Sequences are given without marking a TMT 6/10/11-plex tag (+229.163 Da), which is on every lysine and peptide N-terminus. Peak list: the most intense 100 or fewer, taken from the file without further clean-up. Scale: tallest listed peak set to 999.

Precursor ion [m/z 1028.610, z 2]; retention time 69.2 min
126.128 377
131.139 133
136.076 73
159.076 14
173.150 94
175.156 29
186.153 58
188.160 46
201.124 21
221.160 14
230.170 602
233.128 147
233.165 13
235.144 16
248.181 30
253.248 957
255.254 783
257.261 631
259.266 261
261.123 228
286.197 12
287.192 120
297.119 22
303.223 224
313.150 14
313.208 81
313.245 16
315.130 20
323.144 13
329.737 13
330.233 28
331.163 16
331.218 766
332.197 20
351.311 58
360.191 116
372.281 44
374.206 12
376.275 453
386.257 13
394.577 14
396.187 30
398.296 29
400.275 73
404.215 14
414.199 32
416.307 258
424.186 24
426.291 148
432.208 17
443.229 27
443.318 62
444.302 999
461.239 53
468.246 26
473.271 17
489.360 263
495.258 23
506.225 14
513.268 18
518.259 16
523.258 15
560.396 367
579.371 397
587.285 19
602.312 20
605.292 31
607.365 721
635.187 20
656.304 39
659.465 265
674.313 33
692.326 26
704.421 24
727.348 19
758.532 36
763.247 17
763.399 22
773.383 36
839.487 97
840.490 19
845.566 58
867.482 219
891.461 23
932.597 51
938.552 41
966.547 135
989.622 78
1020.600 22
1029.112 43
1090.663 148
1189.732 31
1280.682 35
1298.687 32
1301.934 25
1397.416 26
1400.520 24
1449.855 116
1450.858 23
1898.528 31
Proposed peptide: TLYPYVTGSSVVAIK
Confidence: very high, 99%
PTMs: only the fixed ones
Theoretical neutral mass: 2055.2022 Da
Matched intensity: 65%
Backbone bonds with an ion: 14 of 14
Observed mass: 2055.205 Da
Order not fixed by the main ion series: none
What each peak is:
y(1) 376.275
y(2) 489.360
y(3) 560.396
y(4) 659.465
y(5) 758.532
y(6) 845.566
y(7) 932.597
y(8) 989.622
y(9) 1090.663
y(10) 1189.732
y(12) 1449.855
b(1) 331.218
b(2) 444.302
b(3) 607.365
b(4) 704.421
b(5) 867.482
b(6) 966.547
b(10) 1298.687
b(2)-H2O 426.291
b(10)-H2O 1280.682
a(1) 303.223
a(2) 416.307
a(3) 579.371
a(5) 839.487
a(6) 938.552
int TG 159.076
int VT 201.124
int YP-CO 233.128
int YP 261.123
int GSSV 331.163
int PYV 360.191
int LYP 374.206
int YPY 424.186
int PYVT 461.239
int PYVTG 518.259
int YPYV 523.258
int PYVTGS 605.292
immonium Y 136.076
whole tag 230.170
tag reporter 126.128
tag reporter 131.139
a(5) 13C 840.490
y(12) 13C 1450.858

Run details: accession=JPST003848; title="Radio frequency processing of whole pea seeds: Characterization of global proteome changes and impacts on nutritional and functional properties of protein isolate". Species of origin: Lathyrus oleraceus subsp. oleraceus. The sample: material: seed protein isolate. The protein sample was treated with trypsin for digestion. The measurements were made on Q Exactive.